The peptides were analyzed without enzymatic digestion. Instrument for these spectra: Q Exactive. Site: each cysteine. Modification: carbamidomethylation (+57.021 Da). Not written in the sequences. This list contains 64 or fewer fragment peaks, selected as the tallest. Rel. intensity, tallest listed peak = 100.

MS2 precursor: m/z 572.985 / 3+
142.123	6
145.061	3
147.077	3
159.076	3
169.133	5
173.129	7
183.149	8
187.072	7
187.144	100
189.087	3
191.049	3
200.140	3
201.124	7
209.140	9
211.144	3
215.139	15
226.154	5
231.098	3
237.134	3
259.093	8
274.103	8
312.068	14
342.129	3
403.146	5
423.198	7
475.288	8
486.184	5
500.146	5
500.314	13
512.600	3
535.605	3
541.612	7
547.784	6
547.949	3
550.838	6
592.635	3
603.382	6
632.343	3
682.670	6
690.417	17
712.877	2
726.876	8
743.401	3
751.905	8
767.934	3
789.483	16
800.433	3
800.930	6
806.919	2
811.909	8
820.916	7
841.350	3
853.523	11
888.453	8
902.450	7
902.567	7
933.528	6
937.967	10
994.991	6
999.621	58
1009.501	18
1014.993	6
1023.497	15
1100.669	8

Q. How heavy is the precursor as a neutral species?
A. From (m/z − 1.00728) × 3 we get 1715.933 Da.

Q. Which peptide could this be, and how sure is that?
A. TISGEETPIVSKTNIK
ID confidence: very high

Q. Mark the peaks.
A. y4 (475.288) | y5 (603.382) | y6 (690.417) | y7 (789.483) | y8 (902.567) | y9 (999.621) | y9(2+) (500.314) | y10 (1100.669) | y10(2+) (550.838) | y14(2+) (751.905) | b2 (215.139) | y14-17(2+) (743.401) | a2 (187.144) | int. SG (145.061) | int. GE-28 (159.076) | int. IS-28 (173.129) | int. PI-28 (183.149) | int. GE (187.072) | int. IS (201.124) | int. PI (211.144) | int. ET (231.098) | int. EE (259.093) | int. SGE (274.103) | int. SGEE (403.146)

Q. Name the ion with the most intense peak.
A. The identity of the m/z 187.144 peak is a2: the first 2 residues (TI), charge 1+, minus CO.